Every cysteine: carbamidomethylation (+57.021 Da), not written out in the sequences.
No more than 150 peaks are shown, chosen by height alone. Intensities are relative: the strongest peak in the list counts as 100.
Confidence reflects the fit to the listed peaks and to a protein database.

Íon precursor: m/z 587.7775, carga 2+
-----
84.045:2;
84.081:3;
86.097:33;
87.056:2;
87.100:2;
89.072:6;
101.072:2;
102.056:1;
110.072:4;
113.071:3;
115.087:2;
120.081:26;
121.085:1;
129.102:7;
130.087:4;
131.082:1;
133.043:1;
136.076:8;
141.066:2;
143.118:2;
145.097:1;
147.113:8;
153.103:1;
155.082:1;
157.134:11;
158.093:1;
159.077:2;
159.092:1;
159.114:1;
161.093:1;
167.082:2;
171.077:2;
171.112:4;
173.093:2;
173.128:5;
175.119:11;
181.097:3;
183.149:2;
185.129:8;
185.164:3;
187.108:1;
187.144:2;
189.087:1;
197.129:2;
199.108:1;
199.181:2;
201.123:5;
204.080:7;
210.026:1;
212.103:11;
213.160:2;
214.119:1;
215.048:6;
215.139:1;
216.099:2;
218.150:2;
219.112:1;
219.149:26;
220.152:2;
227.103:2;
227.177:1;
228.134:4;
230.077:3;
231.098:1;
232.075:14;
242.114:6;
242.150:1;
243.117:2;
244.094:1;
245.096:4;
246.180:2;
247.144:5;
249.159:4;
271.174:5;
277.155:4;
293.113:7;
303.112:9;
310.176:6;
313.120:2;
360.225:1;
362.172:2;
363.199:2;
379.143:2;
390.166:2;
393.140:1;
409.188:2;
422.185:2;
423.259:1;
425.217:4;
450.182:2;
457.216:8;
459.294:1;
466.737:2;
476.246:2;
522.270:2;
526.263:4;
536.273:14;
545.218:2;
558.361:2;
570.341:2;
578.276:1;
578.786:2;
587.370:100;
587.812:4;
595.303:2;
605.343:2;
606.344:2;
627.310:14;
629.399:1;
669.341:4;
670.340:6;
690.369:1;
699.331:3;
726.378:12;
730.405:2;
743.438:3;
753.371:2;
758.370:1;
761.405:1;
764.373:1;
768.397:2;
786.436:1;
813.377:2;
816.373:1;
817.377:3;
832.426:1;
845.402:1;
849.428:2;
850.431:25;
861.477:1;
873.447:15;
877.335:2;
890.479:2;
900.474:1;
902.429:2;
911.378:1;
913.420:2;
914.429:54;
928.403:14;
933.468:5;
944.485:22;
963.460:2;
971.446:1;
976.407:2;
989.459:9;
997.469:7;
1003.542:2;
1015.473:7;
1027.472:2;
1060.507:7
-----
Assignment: FVDNYPEYK
Match probability: 0.99
Not ruled out: none in contention
Modifications: none
Molecular formula: C56H75N11O17
Explained intensity: 19%
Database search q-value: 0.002
Source protein: Vacuolar protein sorting-associated protein 45 homolog (VPS45, O49048)
Protein positions: 323-331
Organism: Arabidopsis thaliana
Order not shown by the fragments: P6-E7
Marked peaks: 84.05 -> immonium E-H2O | 84.08 -> immonium K-NH3 | 87.06 -> immonium N | 102.06 -> immonium E | 120.08 -> immonium F | 121.09 -> immonium F 13C | 129.10 -> y1-H2O | 130.09 -> y1-NH3 | 136.08 -> immonium Y | 147.11 -> y1 | 219.15 -> a2 | 220.15 -> a2 13C | 247.14 -> b2 | 310.18 -> y2 | 362.17 -> b3 | 390.17 -> int(YPE) | 393.14 -> int(DNY) | 536.27 -> y4 | 699.33 -> y5 | 813.38 -> y6 | 911.38 -> y7-NH3 | 928.40 -> y7 | 1027.47 -> y8

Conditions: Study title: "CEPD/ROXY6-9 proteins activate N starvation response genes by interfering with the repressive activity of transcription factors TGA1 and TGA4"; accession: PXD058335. The sample was prepared from Arabidopsis thaliana. Sample details: strain: Col-0; material: root; treatment: biotin 150 µM, 1 h; extract: streptavidin pull-down of biotinylated proteins. enzyme=trypsin. Analysis was carried out on Q Exactive HF. Fragment m/z values are singly charged equivalents where a charge could be assigned, and as recorded otherwise.